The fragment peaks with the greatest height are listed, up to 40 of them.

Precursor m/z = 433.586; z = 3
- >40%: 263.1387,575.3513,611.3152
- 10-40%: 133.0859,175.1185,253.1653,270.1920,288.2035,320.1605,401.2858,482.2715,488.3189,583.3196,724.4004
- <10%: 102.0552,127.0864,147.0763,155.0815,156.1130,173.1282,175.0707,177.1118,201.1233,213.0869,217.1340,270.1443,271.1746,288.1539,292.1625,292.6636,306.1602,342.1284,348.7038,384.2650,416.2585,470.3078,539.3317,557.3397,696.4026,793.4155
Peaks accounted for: y1 at 175.1185 | y2 at 288.2035 | y3 at 401.2858 | y4 at 488.3189 | y5 at 575.3513 | b2 at 270.1920 | b4 at 482.2715 | b5 at 611.3152 | b5^2 at 306.1602 | b6 at 724.4004 | y2-17 at 271.1746 | y3-17 at 384.2650 | y4-18 at 470.3078 | y5-18 at 557.3397 | b2-17 at 253.1653 | b2-17^2 at 127.0864 | b7-18 at 793.4155 | a5 at 583.3196 | a6 at 696.4026 | SS-28 internal at 147.0763 | IS-28 internal at 173.1282 | SS internal at 175.0707 | IS internal at 201.1233 | PD internal at 213.0869 | ISS-18 internal at 270.1443 | ISS internal at 288.1539 | PDE internal at 342.1284 | imm. E at 102.0552
Best hit: IRPDEISSIIR
Assignment confidence: confident, 99%
Formula: C56H99N17O18
Monoisotopic mass: 1297.7354 Da
Share of listed intensity explained: 68%
Bonds covered: 8 of 10
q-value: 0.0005
Protein match: ATP synthase subunit alpha, chloroplastic (atpA, Q6YXK3)
Residues: 4-14
Neutral mass: 1297.736 Da

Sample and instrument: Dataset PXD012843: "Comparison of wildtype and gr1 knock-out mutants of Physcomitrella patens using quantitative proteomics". Source species: Physcomitrium patens. Sample details: material: protonema; treatment: high light; time: 1 h; mixed genotypes: wild type background (plastid roGFP2 sensor line) and gr1 knockout. Enzyme: trypsin. Instrument and fragmentation method: Q Exactive, HCD.